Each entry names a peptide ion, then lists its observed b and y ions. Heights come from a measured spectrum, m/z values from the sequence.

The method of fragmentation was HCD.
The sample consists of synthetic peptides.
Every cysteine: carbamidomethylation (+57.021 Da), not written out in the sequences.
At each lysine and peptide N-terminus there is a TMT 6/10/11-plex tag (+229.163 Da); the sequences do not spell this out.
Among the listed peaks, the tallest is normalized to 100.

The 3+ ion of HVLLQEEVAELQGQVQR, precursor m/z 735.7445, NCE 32
{175.119, 25} [y1] {303.178, 8} [y2] {367.229, 8} [b1] {402.246, 8} [y3] {410.766, 33} [b5^2]
{466.298, 17} [b2] {475.287, 50} [b6^2] {539.808, 100} [b7^2] {579.382, 42} [b3] {587.326, 58} [y5]
{589.343, 33} [b8^2] {624.861, 17} [b9^2] {689.382, 17} [b10^2] {692.466, 50} [b4] {715.385, 67} [y6]
{820.524, 17} [b5] {828.469, 42} [y7] {949.567, 8} [b6] {957.511, 42} [y8] {1028.548, 50} [y9]
{1078.609, 25} [b7] {1127.617, 17} [y10]

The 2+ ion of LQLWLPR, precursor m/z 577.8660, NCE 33
{175.119, 62} [y1] {272.172, 81} [y2] {343.254, 75} [b1] {385.256, 19} [y3] {471.313, 58} [b2]
{571.335, 21} [y4] {584.397, 100} [b3] {684.419, 17} [y5] {770.476, 74} [b4] {812.478, 38} [y6]
{883.560, 64} [b5] {980.613, 6} [b6]

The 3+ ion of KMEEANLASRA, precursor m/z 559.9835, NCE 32
{424.259, 33} [b3^2] {488.781, 33} [b4^2] {581.321, 100} [b6^2] {637.863, 67} [b7^2] {673.381, 33} [b8^2]

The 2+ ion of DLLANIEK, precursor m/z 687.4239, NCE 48
{345.197, 100} [b1] {376.276, 11} [y1] {458.281, 37} [b2] {505.318, 4} [y2] {571.365, 19} [b3]
{618.402, 2} [y3] {642.402, 9} [b4] {756.445, 6} [b5]

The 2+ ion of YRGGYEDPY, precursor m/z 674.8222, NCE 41
{182.081, 5} [y1] {279.134, 66} [y2] {332.192, 8} [b4^2] {393.234, 17} [b1] {394.161, 2} [y3]
{413.724, 8} [b5^2] {478.245, 44} [b6^2] {535.759, 100} [b7^2] {549.335, 7} [b2] {584.285, 2} [b8^2]
{663.378, 7} [b4] {826.441, 9} [b5] {955.484, 17} [b6] {1070.510, 21} [b7]

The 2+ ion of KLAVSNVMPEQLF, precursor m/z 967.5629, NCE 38
{166.086, 13} [y1] {279.170, 4} [y2] {407.229, 2} [y3] {536.350, 100} [b6^2] {585.884, 55} [b7^2]
{587.428, 18} [b1] {633.324, 4} [y5] {651.404, 15} [b8^2] {700.512, 9} [b2] {764.452, 2} [b10^2]
{771.549, 13} [b3] {870.618, 9} [b4] {957.650, 5} [b5] {1071.693, 27} [b6] {1170.761, 15} [b7]
{1301.802, 8} [b8]

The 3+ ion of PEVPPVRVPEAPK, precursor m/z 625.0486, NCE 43
{237.168, 3} [y2^2] {337.208, 2} [y4^2] {376.276, 32} [y1] {385.734, 4} [y5^2] {435.268, 3} [y6^2]
{456.266, 100} [b2] {473.328, 85} [y2] {502.808, 26} [b7^2] {513.319, 3} [y7^2] {544.366, 29} [y3]
{552.342, 1} [b8^2] {555.334, 100} [b3] {600.869, 1} [b9^2] {611.379, 4} [y9^2] {652.387, 9} [b4]
{659.906, 35} [y10^2] {665.390, 6} [b10^2] {673.408, 9} [y4] {700.909, 2} [b11^2] {709.440, 12} [y11^2]
{749.440, 2} [b5] {770.461, 41} [y5] {773.961, 2} [y12^2] {848.508, 6} [b6] {869.529, 6} [y6]
{1221.752, 2} [y9] {1318.804, 9} [y10]

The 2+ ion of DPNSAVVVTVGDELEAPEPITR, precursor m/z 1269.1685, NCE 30
{175.119, 12} [y1] {345.197, 100} [b1] {486.303, 35} [y4] {556.293, 6} [b3] {643.325, 12} [b4]
{712.399, 29} [y6] {714.362, 35} [b5] {783.436, 47} [y7] {813.430, 59} [b6] {912.499, 71} [b7]
{1011.567, 53} [b8] {1025.563, 12} [y9] {1097.073, 6} [y21^2] {1112.615, 18} [b9] {1154.605, 53} [y10]
{1211.683, 18} [b10] {1326.654, 53} [y12] {1383.732, 29} [b12] {1425.722, 12} [y13] {1512.774, 12} [b13]
{1526.770, 59} [y14] {1625.858, 53} [b14] {1724.906, 35} [y16] {1754.901, 18} [b15] {1823.975, 12} [y17]
{1825.938, 12} [b16]

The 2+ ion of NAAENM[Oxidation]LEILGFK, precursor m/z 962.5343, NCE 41
{344.213, 100} [b1] {376.276, 75} [y1] {415.250, 90} [b2] {486.287, 76} [b3] {523.344, 32} [y2]
{580.366, 89} [y3] {615.330, 71} [b4] {693.450, 55} [y4] {729.373, 73} [b5] {806.534, 22} [y5]
{876.408, 7} [b6] {935.576, 13} [y6] {1048.660, 8} [y7] {1118.535, 5} [b8] {1231.619, 1} [b9]

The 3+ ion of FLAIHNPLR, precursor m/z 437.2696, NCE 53
{175.119, 38} [y1] {193.132, 2} [y3^2] {288.203, 5} [y2] {377.239, 100} [b1] {385.256, 13} [y3]
{490.323, 48} [b2] {499.299, 4} [y4] {561.360, 17} [b3] {674.444, 1} [b4]